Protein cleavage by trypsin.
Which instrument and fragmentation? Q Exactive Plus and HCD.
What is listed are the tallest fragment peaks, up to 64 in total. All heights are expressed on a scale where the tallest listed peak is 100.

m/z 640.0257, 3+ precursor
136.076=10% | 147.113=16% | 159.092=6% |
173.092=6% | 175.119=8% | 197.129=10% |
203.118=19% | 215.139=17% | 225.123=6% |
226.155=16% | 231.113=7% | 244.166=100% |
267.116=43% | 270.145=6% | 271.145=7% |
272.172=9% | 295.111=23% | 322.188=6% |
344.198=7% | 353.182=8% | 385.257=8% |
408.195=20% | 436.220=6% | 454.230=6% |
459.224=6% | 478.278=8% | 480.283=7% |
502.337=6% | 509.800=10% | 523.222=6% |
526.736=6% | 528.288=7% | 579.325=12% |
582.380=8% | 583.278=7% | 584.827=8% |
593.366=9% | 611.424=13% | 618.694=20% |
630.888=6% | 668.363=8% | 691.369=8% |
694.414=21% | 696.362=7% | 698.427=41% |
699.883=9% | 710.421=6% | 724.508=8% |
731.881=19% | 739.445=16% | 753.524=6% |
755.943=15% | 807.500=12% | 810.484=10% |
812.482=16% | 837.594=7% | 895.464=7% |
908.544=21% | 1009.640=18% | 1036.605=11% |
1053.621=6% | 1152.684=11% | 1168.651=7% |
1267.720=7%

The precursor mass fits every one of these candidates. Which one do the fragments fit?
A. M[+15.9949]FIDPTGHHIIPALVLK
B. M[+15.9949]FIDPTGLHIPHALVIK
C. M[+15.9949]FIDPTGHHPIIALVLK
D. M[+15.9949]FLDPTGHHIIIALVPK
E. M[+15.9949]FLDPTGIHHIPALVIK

Answer D: M[+15.9949]FLDPTGHHIIIALVPK.

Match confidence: very strong, 99%
Annotated peaks:
147.113 y1
244.166 y2
753.524 y7
502.337 y9²⁺
698.427 y13²⁺
755.943 y14²⁺
812.482 y15²⁺
295.111 b2
408.195 b3
523.222 b4
526.736 b9²⁺
583.278 b10²⁺
696.362 b12²⁺
731.881 b13²⁺
226.155 y2-H2O
231.113 b2-CH4SO
344.198 b3-CH4SO
459.224 b4-CH4SO
267.116 a2
618.694 prec-CH4SO³⁺
197.129 int VP
Looks chimeric with: ELQTLTLSFVK, 2+, precursor 639.87. Ions: y4 480.283, y5 593.366, y6 694.414, y7 807.500, y8 908.544, y9 1036.605